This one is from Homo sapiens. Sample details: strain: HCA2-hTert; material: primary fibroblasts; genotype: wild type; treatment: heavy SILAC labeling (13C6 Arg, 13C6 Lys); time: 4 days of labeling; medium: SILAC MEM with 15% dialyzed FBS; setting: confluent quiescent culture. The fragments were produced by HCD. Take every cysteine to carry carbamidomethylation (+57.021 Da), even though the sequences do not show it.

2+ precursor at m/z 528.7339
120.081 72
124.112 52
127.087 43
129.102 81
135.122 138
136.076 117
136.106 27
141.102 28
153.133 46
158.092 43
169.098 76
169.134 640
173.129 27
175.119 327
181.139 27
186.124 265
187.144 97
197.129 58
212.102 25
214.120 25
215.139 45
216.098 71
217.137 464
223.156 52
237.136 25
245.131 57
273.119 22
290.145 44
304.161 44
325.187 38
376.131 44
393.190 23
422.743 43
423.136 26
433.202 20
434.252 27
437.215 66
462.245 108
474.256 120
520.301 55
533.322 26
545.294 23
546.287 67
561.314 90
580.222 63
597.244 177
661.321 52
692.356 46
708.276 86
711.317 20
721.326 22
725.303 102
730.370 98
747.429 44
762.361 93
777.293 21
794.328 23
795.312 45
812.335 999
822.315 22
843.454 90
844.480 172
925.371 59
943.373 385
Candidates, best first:
  IMSQCFDR (confidence 0.99)
Modified residues: only the fixed ones
Error: +0.4 ppm
Intensity explained: 49%
Source protein: Unconventional myosin-Ic (MYO1C, O00159)
Residues: 581-588
Organism: Homo sapiens
Precursor neutral mass: 1055.453 Da
Fragment ions:
120.081 → Imm-F
158.092 → y1-NH3
175.119 → y1
216.098 → internal-SQ
217.137 → a2
245.131 → b2
273.119 → y2-NH3
290.145 → y2
376.131 → internal-SQC
423.136 → internal-CFD
437.215 → y3
580.222 → y4-NH3
597.244 → y4
708.276 → y5-NH3
725.303 → y5
794.328 → y6-H2O
795.312 → y6-NH3
812.335 → y6
925.371 → y7-H2O
943.373 → y7